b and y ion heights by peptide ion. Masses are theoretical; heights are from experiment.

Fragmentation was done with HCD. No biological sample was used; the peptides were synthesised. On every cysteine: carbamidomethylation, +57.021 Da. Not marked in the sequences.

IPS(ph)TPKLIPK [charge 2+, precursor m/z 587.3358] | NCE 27
m=147.113;h=140 <y1>
m=211.144;h=120 <b2>
m=244.166;h=1000 <y2>
m=348.244;h=20 <y6 2+>
m=357.250;h=60 <y3>
m=378.142;h=60 <b3>
m=398.768;h=20 <y7 2+>
m=470.334;h=20 <y4>
m=479.190;h=30 <b4>
m=514.283;h=70 <b9 2+>
m=530.794;h=270 <y9 2+>
m=695.481;h=140 <y6>
m=796.529;h=100 <y7>
m=817.422;h=70 <b7>
m=930.506;h=430 <b8>
m=963.527;h=90 <y8>
m=1060.580;h=40 <y9>

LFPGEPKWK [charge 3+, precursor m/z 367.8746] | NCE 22
m=147.113;h=20 <y1>
m=261.160;h=70 <b2>
m=279.674;h=20 <y4 2+>
m=333.192;h=20 <y2>
m=421.232;h=1000 <y7 2+>
m=494.766;h=60 <y8 2+>
m=558.340;h=60 <y4>
m=687.382;h=10 <y5>
m=744.404;h=60 <y6>

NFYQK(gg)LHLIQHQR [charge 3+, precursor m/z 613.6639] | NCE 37
m=175.119;h=560 <y1>
m=262.119;h=230 <b2>
m=303.178;h=190 <y2>
m=397.735;h=80 <y6 2+>
m=425.182;h=160 <b3>
m=440.236;h=420 <y3>
m=466.265;h=380 <y7 2+>
m=522.807;h=120 <y8 2+>
m=568.295;h=770 <y4>
m=643.876;h=480 <y9 2+>
m=681.379;h=890 <y5>
m=707.905;h=170 <y10 2+>
m=789.437;h=810 <y11 2+>
m=794.463;h=1000 <y6>
m=862.971;h=110 <y12 2+>
m=931.522;h=1000 <y7>
m=1044.606;h=560 <y8>
m=1286.744;h=150 <y9>

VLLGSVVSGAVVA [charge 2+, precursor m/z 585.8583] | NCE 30
m=189.123;h=1000 <y2>
m=213.160;h=837 <b2>
m=326.244;h=256 <b3>
m=383.265;h=116 <b4>
m=470.297;h=93 <b5>
m=569.366;h=244 <b6>
m=668.434;h=198 <b7>
m=755.466;h=58 <b8>
m=812.488;h=186 <b9>
m=883.525;h=779 <b10>
m=982.593;h=291 <b11>

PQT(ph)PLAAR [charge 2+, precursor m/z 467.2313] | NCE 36
m=175.119;h=400 <y1>
m=226.119;h=260 <b2>
m=246.156;h=90 <y2>
m=264.169;h=120 <y5 2+>
m=317.193;h=210 <y3>
m=407.133;h=80 <b3>
m=430.277;h=200 <y4>
m=527.330;h=1000 <y5>
m=688.307;h=50 <b6>

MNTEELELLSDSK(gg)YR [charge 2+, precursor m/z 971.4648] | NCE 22
m=175.119;h=80 <y1>
m=246.091;h=30 <b2>
m=338.182;h=90 <y2>
m=347.138;h=50 <b3>
m=476.181;h=60 <b4>
m=580.320;h=70 <y3>
m=605.224;h=130 <b5>
m=667.352;h=180 <y4>
m=718.308;h=160 <b6>
m=782.379;h=250 <y5>
m=798.399;h=60 <y12 2+>
m=847.350;h=190 <b7>
m=848.923;h=150 <y13 2+>
m=869.411;h=1000 <y6>
m=905.945;h=50 <y14 2+>
m=960.434;h=270 <b8>
m=982.495;h=660 <y7>
m=1073.518;h=220 <b9>
m=1095.579;h=440 <y8>
m=1160.550;h=70 <b10>
m=1224.622;h=400 <y9>
m=1275.577;h=40 <b11>
m=1337.706;h=200 <y10>
m=1362.609;h=30 <b12>
m=1466.749;h=130 <y11>

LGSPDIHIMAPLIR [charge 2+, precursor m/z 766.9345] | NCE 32
m=171.113;h=70 <b2>
m=175.119;h=190 <y1>
m=258.145;h=80 <b3>
m=288.203;h=30 <y2>
m=401.287;h=10 <y3>
m=470.225;h=140 <b5>
m=475.784;h=320 <y8 2+>
m=498.340;h=260 <y4>
m=532.326;h=150 <y9 2+>
m=569.377;h=300 <y5>
m=583.309;h=70 <b6>
m=589.839;h=30 <y10 2+>
m=638.366;h=530 <y11 2+>
m=681.882;h=170 <y12 2+>
m=700.417;h=1000 <y6>
m=710.392;h=130 <y13 2+>
m=720.367;h=260 <b7>
m=813.502;h=840 <y7>
m=833.452;h=130 <b8>
m=950.560;h=940 <y8>
m=964.492;h=60 <b9>
m=1035.529;h=90 <b10>
m=1063.645;h=140 <y9>
m=1178.671;h=100 <y10>
m=1245.666;h=30 <b12>
m=1275.724;h=120 <y11>
m=1358.750;h=20 <b13>
m=1419.778;h=10 <y13>

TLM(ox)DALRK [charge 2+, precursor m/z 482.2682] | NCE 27
m=147.113;h=50 <y1>
m=215.139;h=400 <b2>
m=303.214;h=50 <y2>
m=362.174;h=30 <b3>
m=375.202;h=660 <y6 2+>
m=409.215;h=30 <b7 2+>
m=416.298;h=70 <y3>
m=431.744;h=350 <y7 2+>
m=477.201;h=50 <b4>
m=487.335;h=180 <y4>
m=548.238;h=10 <b5>
m=602.362;h=390 <y5>
m=749.397;h=1000 <y6>
m=817.424;h=60 <b7>
m=862.482;h=20 <y7>

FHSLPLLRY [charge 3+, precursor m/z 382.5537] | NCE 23
m=226.137;h=30 <y3 2+>
m=285.135;h=70 <b2>
m=291.655;h=210 <b5 2+>
m=331.205;h=290 <y5 2+>
m=338.182;h=110 <y2>
m=372.167;h=90 <b3>
m=451.266;h=1000 <y3>
m=485.251;h=430 <b4>
m=564.350;h=300 <y4>
m=582.303;h=150 <b5>
m=661.403;h=80 <y5>
m=695.388;h=40 <b6>

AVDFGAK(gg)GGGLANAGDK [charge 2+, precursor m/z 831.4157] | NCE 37
m=147.113;h=160 <y1>
m=171.113;h=350 <b2>
m=262.140;h=120 <y2>
m=286.140;h=540 <b3>
m=319.161;h=300 <y3>
m=390.198;h=400 <y4>
m=490.230;h=60 <b5>
m=504.241;h=390 <y5>
m=551.286;h=70 <y11 2+>
m=561.267;h=30 <b6>
m=575.278;h=350 <y6>
m=586.805;h=30 <y12 2+>
m=688.362;h=90 <y7>
m=745.384;h=160 <y8>
m=746.363;h=20 <y15 2+>
m=802.405;h=270 <y9>
m=803.405;h=90 <b7>
m=859.427;h=1000 <y10>
m=860.426;h=170 <b8>
m=1101.565;h=180 <y11>
m=1172.602;h=70 <y12>
m=1229.623;h=160 <y13>
m=1376.692;h=20 <y14>

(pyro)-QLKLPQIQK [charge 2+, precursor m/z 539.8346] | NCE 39
m=147.113;h=230 <y1>
m=225.123;h=70 <b2>
m=275.171;h=200 <y2>
m=307.187;h=20 <y5 2+>
m=346.211;h=20 <b6 2+>
m=353.218;h=180 <b3>
m=388.255;h=320 <y3>
m=427.777;h=20 <y7 2+>
m=466.302;h=920 <b4>
m=516.314;h=80 <y4>
m=563.355;h=60 <b5>
m=613.367;h=1000 <y5>
m=691.414;h=250 <b6>
m=726.451;h=150 <y6>
m=804.498;h=50 <b7>
m=854.546;h=20 <y7>

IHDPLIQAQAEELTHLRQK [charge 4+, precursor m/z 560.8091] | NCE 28
m=147.113;h=20 <y1>
m=251.150;h=70 <b2>
m=275.171;h=20 <y2>
m=288.661;h=10 <b5 2+>
m=345.203;h=60 <b6 2+>
m=366.177;h=120 <b3>
m=409.232;h=110 <b7 2+>
m=431.272;h=30 <y3>
m=444.751;h=40 <b8 2+>
m=448.277;h=20 <y7 2+>
m=451.581;h=10 <y11 3+>
m=463.230;h=50 <b4>
m=475.260;h=30 <y12 3+>
m=512.799;h=40 <y8 2+>
m=517.946;h=30 <y13 3+>
m=544.357;h=30 <y4>
m=555.641;h=40 <y14 3+>
m=576.314;h=740 <b5>
m=577.320;h=330 <y9 2+>
m=612.838;h=520 <y10 2+>
m=676.868;h=380 <y11 2+>
m=681.415;h=40 <y5>
m=689.398;h=290 <b6>
m=712.386;h=1000 <y12 2+>
m=776.416;h=480 <y13 2+>
m=782.463;h=40 <y6>
m=817.457;h=110 <b7>
m=832.958;h=40 <y14 2+>
m=888.494;h=40 <b8>
m=889.500;h=10 <y15 2+>
m=895.547;h=10 <y7>
m=1024.590;h=20 <y8>
m=1153.632;h=10 <y9>
m=1224.670;h=10 <y10>

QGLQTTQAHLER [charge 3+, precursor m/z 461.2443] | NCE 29
m=175.119;h=250 <y1>
m=186.087;h=139 <b2>
m=277.656;h=278 <y4 2+>
m=299.171;h=278 <b3>
m=304.162;h=194 <y2>
m=313.174;h=111 <y5 2+>
m=377.204;h=194 <y6 2+>
m=417.246;h=444 <y3>
m=427.728;h=528 <y7 2+>
m=478.251;h=1000 <y8 2+>
m=483.244;h=56 <b9 2+>
m=542.281;h=194 <y9 2+>
m=554.305;h=583 <y4>
m=598.823;h=111 <y10 2+>
m=625.342;h=639 <y5>
m=627.333;h=167 <y11 2+>
m=753.400;h=361 <y6>
m=854.448;h=167 <y7>
m=955.496;h=194 <y8>

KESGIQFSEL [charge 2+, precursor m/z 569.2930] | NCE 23
m=132.102;h=500 <y1>
m=258.145;h=40 <b2>
m=261.145;h=210 <y2>
m=322.174;h=100 <b6 2+>
m=345.177;h=40 <b3>
m=348.177;h=210 <y3>
m=395.708;h=90 <b7 2+>
m=402.198;h=20 <b4>
m=439.224;h=130 <b8 2+>
m=495.245;h=400 <y4>
m=503.746;h=200 <b9 2+>
m=515.282;h=440 <b5>
m=623.304;h=230 <y5>
m=643.341;h=650 <b6>
m=790.409;h=630 <b7>
m=793.409;h=20 <y7>
m=877.441;h=580 <b8>
m=880.441;h=40 <y8>
m=1006.484;h=1000 <b9>